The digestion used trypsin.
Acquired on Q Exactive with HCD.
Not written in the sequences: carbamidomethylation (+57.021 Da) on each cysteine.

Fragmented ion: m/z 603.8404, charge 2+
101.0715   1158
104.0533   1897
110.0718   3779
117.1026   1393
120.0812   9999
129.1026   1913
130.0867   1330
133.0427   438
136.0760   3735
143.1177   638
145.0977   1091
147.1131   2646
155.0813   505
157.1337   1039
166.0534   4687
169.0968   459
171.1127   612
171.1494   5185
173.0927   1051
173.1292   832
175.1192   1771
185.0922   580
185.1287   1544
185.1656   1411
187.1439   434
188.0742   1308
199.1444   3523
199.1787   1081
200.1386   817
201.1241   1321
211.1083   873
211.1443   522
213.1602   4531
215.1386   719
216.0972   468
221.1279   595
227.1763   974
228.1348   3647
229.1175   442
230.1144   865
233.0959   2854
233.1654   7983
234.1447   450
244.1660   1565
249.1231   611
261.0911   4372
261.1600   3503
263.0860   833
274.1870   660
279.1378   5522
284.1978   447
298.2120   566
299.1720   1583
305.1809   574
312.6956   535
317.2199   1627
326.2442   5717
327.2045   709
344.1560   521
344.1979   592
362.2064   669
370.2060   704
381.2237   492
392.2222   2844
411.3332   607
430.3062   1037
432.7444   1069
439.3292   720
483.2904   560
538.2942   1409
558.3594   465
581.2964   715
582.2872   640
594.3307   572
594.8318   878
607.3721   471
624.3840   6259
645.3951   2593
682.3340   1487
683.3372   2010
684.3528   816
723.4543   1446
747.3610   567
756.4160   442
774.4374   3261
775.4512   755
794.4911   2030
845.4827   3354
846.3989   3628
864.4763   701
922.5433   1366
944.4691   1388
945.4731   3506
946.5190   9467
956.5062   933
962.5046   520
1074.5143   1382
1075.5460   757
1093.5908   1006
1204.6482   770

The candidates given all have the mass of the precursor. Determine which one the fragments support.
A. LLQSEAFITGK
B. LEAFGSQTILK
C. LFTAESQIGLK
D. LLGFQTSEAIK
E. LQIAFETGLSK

Candidate C. Matched b and y ions stand at 4 for A, 2 for B, 11 for C, 4 for D and 3 for E.

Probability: 99%
Peak labels: y(1) at 147.1131; y(3) at 317.2199; y(4) at 430.3062; y(5) at 558.3594; y(6) at 645.3951; y(7) at 774.4374; y(8) at 845.4827; y(9) at 946.5190; y(10) at 1093.5908; b(2) at 261.1600; b(3) at 362.2064; y(1)-H2O at 129.1026; y(1)-NH3 at 130.0867; y(7)-H2O at 756.4160; y(10)-H2O++ at 538.2942; b(3)-H2O at 344.1979; a(2) at 233.1654; precursor-H2O++ at 594.8318; IGL internal at 284.1978; QIG internal at 299.1720; imm Q at 101.0715; imm F at 120.0812